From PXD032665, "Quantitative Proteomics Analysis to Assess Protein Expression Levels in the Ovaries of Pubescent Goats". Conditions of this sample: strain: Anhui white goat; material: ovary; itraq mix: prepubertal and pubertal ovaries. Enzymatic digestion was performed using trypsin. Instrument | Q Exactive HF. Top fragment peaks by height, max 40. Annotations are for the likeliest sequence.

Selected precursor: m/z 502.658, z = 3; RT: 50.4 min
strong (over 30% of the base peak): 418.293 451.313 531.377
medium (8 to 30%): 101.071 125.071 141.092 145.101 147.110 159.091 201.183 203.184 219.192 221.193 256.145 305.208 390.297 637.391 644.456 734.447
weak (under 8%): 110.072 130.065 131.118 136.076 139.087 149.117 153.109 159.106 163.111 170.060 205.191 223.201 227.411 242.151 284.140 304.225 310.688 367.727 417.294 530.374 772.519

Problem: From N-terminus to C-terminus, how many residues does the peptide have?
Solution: 7 residues.

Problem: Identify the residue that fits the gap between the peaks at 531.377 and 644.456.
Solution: The match is leucine or isoleucine (L/I): gap 113.079, residue mass 113.084.

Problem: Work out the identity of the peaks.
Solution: y1 = 451.31; y2 = 637.39; y3 = 734.45; y3²⁺ = 367.73; b1 = 418.29; b2 = 531.38; b3 = 644.46; b4 = 772.52; y2-NH3²⁺ = 310.69; a1 = 390.30; imm. Q = 101.07; imm. W = 159.09; tag ion = 305.21

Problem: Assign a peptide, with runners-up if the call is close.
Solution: (itraq8)-LILQPWK(itraq8)
How sure: 99%
Not ruled out: nothing close